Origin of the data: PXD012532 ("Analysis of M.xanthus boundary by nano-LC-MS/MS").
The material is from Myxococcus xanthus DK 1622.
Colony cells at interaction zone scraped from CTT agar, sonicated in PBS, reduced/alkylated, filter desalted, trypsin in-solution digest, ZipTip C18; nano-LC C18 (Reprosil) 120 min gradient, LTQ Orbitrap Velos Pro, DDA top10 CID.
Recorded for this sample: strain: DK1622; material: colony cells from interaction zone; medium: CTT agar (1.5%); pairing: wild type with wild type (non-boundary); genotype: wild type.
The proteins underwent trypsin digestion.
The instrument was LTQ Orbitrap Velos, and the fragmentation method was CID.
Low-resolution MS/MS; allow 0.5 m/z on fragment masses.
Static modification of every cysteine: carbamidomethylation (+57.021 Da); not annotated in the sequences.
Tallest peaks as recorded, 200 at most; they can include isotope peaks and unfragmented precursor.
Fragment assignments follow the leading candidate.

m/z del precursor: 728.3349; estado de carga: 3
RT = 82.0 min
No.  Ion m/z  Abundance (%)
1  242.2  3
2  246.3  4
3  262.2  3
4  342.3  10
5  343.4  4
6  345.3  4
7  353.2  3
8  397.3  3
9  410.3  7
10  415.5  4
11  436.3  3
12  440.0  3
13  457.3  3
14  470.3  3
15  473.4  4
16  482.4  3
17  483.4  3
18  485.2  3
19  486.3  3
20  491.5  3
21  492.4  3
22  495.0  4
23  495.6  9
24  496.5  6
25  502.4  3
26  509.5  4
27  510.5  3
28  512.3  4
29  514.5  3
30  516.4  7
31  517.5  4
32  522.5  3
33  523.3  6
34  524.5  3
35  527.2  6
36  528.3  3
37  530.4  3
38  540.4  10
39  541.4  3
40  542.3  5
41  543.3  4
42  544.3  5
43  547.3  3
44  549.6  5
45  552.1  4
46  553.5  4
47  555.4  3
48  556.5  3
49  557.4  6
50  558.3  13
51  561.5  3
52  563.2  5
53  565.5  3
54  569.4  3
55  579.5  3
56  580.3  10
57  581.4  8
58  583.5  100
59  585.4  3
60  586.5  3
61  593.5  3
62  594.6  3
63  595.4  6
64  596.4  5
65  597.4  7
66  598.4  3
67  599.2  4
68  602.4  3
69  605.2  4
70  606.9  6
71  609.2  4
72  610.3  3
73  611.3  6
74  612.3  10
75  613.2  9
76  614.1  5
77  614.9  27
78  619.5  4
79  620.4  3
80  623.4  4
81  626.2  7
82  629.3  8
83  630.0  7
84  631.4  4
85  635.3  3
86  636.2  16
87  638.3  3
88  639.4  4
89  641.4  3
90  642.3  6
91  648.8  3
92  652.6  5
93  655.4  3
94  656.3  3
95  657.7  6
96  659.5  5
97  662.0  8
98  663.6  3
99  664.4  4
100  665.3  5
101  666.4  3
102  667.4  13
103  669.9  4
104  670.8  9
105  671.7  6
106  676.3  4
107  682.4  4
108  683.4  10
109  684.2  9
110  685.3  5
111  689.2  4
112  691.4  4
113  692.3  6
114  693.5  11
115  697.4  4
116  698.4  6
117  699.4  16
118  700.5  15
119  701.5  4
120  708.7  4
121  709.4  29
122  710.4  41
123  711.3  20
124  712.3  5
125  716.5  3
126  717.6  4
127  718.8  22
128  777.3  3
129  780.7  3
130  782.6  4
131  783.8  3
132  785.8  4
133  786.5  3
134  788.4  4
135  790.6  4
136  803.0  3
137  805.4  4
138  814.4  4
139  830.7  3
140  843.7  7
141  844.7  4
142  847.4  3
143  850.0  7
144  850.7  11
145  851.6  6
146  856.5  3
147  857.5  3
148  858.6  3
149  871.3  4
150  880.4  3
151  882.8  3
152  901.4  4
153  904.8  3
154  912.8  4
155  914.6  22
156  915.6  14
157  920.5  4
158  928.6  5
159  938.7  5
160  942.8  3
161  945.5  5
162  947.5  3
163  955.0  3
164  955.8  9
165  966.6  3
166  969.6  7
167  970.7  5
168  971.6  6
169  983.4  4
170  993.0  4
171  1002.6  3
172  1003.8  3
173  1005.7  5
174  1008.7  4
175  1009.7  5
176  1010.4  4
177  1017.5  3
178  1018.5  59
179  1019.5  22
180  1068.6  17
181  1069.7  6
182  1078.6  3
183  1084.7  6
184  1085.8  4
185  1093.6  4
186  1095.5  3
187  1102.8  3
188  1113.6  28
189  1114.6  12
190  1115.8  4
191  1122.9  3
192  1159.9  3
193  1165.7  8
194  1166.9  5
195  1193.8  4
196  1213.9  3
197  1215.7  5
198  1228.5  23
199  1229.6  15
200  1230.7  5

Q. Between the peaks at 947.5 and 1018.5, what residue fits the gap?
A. The observed gap, 71.0, agrees with the residue mass of alanine (A), 71.0.

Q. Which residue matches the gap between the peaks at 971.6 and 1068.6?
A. The step is 97.0; proline (P) has residue mass 97.1 and matches it.

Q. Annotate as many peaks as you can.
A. 246.3 [y2 +VK], 971.6 [y8], 1068.6 [y9 +P], 1165.7 [y10 +P], 583.5 [y10^2], 667.4 [y12^2 +PA], 947.5 [b8], 1018.5 [b9 +A], 558.3 [b10^2 +P], 670.8 [b12^2 +PQ], 1019.5 [b9 isotope], 1069.7 [y9 isotope]

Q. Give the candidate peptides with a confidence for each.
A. YEESHGFPAPPQSFFSEVK
Match confidence: 90%